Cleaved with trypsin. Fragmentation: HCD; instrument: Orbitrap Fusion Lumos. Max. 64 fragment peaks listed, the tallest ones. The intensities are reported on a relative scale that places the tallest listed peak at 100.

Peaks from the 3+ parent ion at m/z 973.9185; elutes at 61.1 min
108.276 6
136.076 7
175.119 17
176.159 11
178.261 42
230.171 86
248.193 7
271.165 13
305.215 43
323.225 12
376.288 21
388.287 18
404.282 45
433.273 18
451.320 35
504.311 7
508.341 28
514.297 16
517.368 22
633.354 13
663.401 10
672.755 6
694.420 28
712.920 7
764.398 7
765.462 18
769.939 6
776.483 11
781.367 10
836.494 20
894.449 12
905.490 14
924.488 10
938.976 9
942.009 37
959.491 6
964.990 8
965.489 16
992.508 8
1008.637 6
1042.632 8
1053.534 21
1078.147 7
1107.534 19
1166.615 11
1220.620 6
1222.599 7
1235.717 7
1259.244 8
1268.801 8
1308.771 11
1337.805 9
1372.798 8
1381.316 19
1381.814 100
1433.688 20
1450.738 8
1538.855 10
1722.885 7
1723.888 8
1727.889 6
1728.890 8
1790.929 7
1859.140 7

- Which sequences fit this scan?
  [TMTpro]-VLSGEDK[TMTpro]SNIK[TMTpro]AAWGK[TMTpro] (prob. 99%)

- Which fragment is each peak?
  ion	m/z
y_1	451.320
y_2	508.341
y_3	694.420
y_4	765.462
y_5	836.494
y_6	1268.801
b_1	404.282
b_2	517.368
b_6	905.490
b_7	1337.805
b_8^2	712.920
b_9	1538.855
b_9^2	769.939
b_11^2	1042.632
b_12^2	1078.147
a_1	376.288
intact tag	305.215

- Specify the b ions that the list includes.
  b1, b2, b6, b7, b8, b9, b11 and b12.

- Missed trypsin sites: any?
  The number of missed sites is 2: after K7 and K11.

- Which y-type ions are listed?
  y1, y2, y3, y4, y5 and y6.